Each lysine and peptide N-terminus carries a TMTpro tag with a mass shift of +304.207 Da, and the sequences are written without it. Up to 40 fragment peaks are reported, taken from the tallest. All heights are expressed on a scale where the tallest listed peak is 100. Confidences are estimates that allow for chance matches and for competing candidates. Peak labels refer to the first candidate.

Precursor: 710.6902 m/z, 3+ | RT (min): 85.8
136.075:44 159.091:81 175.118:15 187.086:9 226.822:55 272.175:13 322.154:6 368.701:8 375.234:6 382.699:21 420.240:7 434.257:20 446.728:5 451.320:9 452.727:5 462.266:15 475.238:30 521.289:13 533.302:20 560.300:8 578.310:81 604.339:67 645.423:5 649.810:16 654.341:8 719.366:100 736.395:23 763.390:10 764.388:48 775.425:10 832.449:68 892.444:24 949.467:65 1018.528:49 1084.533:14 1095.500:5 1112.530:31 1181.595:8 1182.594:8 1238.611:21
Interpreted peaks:
719.366	y7
578.310	b3
159.091	imm. W
832.449	y8
604.339	y6
949.467	b6
1018.528	y9
764.388	b4
136.075	imm. Y
1112.530	b7
892.444	b5
736.395	a4
1238.611	y11
533.302	y5
434.257	b1
462.266	y4
175.118	y1
1084.533	a7
521.289	b2
1182.594	y10 M+1
1181.595	y10
560.300	b3-H2O
375.234	y3
1095.500	b7-NH3
Matches:
* ESGWQGYWIDAASSLR, secure
Modifications: only the fixed ones
Formula: C90[13C]7H141N23[15N]2O29
Calculated mass: 2129.0503 Da
Error: -0.7 ppm
Explained intensity: 79%
Bond coverage: 14 of 15
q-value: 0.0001
Neutral mass: 2129.049 Da

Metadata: The digesting enzyme was trypsin. The instrument in this experiment was Orbitrap Fusion Lumos.